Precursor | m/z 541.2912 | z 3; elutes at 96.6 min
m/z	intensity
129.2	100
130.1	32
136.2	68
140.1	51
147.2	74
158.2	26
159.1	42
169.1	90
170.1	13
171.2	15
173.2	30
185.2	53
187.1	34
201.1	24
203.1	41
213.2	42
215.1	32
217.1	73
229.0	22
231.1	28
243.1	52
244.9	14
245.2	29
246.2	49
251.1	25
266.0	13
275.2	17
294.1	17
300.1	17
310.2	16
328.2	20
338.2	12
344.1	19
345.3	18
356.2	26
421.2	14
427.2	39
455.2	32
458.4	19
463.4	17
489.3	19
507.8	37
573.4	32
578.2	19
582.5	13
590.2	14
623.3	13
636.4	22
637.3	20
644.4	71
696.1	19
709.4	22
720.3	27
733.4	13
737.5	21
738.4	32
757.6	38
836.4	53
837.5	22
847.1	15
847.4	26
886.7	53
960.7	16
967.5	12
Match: ETVDYKELADLVVK
Chance of being right: 0.99
Modified residues: none; Formula: C73H120N16O25; Bond coverage: 10 of 13; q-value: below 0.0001; Protein match: AAA+ ATPase domain-containing protein (AB1Y20_006266, A0AB34J1D8); Residues: 633-646; Protein's organism: Prymnesium parvum; Order taken from the database: E1-T2, V3-Y5
Assigned peaks: y1-18 at 129.2, imm. Y at 136.2, y1 at 147.2, y3^2+ at 173.2, a2 at 203.1, b2-18 at 213.2, b2 at 231.1, y2 at 246.2, y3-17 at 328.2, y3 at 345.3, b4-18 at 427.2, y4 at 458.4, y9^2+ at 507.8, y5 at 573.4, b5-18 at 590.2, y6 at 644.4, b13^2+ at 738.4, y7 at 757.6, b7-18 at 847.4, y8 at 886.7

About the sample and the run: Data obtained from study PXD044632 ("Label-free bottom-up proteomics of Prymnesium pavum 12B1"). The sample was taken from Prymnesium parvum. Proteins were digested with trypsin. The mass spectrometer used was Orbitrap Fusion, with HCD as the fragmentation method. Fragment masses are of low resolution, good to about 0.5 m/z.